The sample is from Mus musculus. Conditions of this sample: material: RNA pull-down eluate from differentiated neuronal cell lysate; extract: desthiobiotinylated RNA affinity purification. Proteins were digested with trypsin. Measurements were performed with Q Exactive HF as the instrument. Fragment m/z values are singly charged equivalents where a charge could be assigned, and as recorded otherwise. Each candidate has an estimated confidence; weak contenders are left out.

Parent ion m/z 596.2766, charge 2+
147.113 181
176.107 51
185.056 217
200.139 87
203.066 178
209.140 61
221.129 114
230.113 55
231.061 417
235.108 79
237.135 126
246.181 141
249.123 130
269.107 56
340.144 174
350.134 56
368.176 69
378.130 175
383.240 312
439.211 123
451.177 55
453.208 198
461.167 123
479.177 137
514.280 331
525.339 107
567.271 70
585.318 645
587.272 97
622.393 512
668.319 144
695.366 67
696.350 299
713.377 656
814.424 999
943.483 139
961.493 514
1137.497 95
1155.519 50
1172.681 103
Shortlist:
#1 DDFTQAMHVK	0.99
Modifications: none | Calculated monoisotopic mass: 1190.5390 Da | Protein: Leucine-rich PPR motif-containing protein, mitochondrial (Lrpprc, Q6PB66) | Observed mass: 1190.539 Da
Explained peaks: 147.11 -> y1, 203.07 -> a2, 209.14 -> internal HV-28, 221.13 -> internal FT-28, 230.11 -> internal TQ, 231.06 -> b2, 237.14 -> internal HV, 246.18 -> y2, 249.12 -> internal FT, 269.11 -> internal MH, 340.14 -> internal AMH, 350.13 -> a3, 368.18 -> internal MHV, 378.13 -> b3, 383.24 -> y3, 439.21 -> internal AMHV, 461.17 -> b4-18, 479.18 -> b4, 514.28 -> y4, 585.32 -> y5, 587.27 -> prec-18^2, 696.35 -> y6-17, 713.38 -> y6, 814.42 -> y7, 943.48 -> y8-18, 961.49 -> y8